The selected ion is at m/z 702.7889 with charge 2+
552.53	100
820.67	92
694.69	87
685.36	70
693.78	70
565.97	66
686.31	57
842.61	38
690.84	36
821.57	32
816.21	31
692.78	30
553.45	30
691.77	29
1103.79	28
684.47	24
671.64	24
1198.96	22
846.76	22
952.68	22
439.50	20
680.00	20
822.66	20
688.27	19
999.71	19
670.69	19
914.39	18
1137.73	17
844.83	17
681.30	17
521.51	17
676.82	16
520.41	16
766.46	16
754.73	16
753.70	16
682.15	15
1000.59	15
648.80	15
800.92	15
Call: M[+15.9949]EEDMEAFTSAK
Estimated probability: 0.55
Runners-up: MEEDM[+15.9949]EAFTSAK (0.35)
Too few site-determining ions to place the modification firmly.
Source protein: UspA domain-containing protein (SELMODRAFT_131474, D8S7K5)
Position in protein: 71-82
Organism: Selaginella moellendorffii
Observed mass: 1403.563 Da
Peak identities for the leading candidate:
521.51 b4
693.78 parent-H2O++
753.70 y7
999.71 y9
1000.59 y9 isotope

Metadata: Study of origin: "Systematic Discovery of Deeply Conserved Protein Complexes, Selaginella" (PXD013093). The sample analysed here came from Selaginella moellendorffii. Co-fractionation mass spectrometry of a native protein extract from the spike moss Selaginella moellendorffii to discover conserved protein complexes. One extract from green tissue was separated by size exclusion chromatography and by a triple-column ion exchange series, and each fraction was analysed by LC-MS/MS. Sample conditions: run type: fraction series; material: green tissue; extract: native protein extract, size exclusion chromatography; fraction: SEC fraction 26. Enzymatic digestion was performed using trypsin. MS instrument: Orbitrap Fusion Lumos. The fragment scans are low resolution (about ±0.5 m/z).